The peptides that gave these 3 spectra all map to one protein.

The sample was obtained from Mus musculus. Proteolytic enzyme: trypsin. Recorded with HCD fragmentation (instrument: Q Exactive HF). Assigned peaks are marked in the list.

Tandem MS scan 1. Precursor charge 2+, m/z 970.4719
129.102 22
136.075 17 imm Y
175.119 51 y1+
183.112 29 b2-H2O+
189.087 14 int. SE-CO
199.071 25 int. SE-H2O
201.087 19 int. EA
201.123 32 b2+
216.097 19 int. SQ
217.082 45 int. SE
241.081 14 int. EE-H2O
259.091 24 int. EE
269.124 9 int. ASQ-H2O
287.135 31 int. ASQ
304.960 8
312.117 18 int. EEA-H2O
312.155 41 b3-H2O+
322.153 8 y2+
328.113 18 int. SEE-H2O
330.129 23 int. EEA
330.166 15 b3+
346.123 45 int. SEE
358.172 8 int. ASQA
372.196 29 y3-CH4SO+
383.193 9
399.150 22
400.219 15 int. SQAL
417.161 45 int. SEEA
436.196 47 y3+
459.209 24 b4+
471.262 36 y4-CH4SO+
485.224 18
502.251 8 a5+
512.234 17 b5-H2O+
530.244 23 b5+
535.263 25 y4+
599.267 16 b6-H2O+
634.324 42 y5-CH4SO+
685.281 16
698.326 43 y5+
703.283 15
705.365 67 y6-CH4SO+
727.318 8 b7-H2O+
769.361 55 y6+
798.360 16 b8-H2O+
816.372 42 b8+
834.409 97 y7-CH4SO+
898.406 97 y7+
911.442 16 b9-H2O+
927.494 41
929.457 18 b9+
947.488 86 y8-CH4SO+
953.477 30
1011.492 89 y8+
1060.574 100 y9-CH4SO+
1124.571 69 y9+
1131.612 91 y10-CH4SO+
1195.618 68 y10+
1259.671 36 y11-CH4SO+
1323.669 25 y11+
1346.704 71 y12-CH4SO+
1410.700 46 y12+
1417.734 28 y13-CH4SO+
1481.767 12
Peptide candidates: {"LSEEASQALIEAYVNM(ox)R": "99%"}

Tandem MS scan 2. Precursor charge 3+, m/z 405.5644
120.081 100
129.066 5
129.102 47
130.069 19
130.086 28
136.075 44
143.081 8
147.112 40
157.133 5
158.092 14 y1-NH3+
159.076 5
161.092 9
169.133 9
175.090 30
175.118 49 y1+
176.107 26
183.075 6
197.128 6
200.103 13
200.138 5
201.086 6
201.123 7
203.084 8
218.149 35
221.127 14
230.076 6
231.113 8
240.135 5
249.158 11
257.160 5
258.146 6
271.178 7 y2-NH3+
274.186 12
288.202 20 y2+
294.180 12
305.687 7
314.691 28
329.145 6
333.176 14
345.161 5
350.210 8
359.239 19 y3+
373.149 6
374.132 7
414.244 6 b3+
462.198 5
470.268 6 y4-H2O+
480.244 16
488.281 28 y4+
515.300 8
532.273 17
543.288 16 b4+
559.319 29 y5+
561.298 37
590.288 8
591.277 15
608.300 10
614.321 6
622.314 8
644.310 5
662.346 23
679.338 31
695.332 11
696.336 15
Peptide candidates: {"RKEELAEALR": "99%"}

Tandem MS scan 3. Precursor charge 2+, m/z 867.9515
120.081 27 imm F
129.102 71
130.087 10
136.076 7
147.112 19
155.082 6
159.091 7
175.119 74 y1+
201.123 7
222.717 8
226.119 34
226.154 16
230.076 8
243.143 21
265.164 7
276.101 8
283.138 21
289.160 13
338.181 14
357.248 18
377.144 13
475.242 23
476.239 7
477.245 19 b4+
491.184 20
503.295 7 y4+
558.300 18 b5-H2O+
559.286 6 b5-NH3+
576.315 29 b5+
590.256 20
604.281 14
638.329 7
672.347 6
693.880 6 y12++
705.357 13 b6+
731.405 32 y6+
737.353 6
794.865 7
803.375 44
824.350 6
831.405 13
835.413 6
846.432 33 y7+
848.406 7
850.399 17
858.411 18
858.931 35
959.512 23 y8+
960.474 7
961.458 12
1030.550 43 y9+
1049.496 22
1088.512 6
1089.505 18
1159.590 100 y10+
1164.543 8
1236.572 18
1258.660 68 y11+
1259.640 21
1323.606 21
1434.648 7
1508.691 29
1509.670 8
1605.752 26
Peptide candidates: {"FSNKVEAIDVEEAKR": "99%"}

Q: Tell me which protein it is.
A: DNA replication licensing factor MCM4 (Mcm4, P49717).

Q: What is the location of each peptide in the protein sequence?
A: LSEEASQALIEAYVNMR (701-717), FSNKVEAIDVEEAKR (748-762), RKEELAEALR (796-805).

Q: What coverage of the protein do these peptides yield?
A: Residue count: 42 covered of 862 total (5%).